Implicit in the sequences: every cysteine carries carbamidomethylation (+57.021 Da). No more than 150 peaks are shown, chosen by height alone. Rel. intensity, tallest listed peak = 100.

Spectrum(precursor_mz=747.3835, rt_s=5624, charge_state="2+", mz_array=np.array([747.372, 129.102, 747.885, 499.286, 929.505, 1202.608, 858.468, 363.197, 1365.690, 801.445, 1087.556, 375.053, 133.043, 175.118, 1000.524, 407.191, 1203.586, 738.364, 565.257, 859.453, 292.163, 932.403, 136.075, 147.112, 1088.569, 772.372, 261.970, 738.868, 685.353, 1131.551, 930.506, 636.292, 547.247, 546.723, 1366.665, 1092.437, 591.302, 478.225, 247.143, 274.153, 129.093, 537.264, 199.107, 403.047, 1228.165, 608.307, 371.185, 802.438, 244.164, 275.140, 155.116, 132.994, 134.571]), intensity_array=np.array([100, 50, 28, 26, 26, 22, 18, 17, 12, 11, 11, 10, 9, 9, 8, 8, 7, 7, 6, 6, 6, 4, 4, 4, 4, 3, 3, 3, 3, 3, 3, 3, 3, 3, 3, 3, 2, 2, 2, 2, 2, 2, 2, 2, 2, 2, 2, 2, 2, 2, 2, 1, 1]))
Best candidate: KYDSAAGPIIDSTR
Est. probability: 99%
PTMs: none
Monoisotopic mass: 1492.7522 Da
Matched intensity: 41%
Bonds covered: 11 of 13
Protein match: LEM-like domain-containing protein (TRIADDRAFT_52400, B3RIA0)
Residues: 111-124
Order not fixed by the main ion series: P8-I9, S12-T13
Fragment matches:
- 136.075: immonium Y
- 175.118: y1
- 274.153: b2-H2O
- 275.140: b2-NH3
- 292.163: b2
- 363.197: y3
- 407.191: b3
- 478.225: y4
- 537.264: a5
- 547.247: b5-H2O
- 565.257: b5
- 591.302: y5
- 636.292: b6
- 738.364: prec-H2O++
- 738.868: prec-H2O++ iso1
- 772.372: b8-H2O
- 801.445: y7
- 858.468: y8
- 929.505: y9
- 930.506: y9 iso1
- 1000.524: y10
- 1087.556: y11
- 1131.551: b11
- 1202.608: y12
- 1365.690: y13

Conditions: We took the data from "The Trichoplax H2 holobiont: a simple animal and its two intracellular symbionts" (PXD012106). The analysed material came from Trichoplax sp. H2. Recorded for this sample: material: whole animals. Enzyme: trypsin. The fragmentation method was HCD, and the measurements were made on Q Exactive.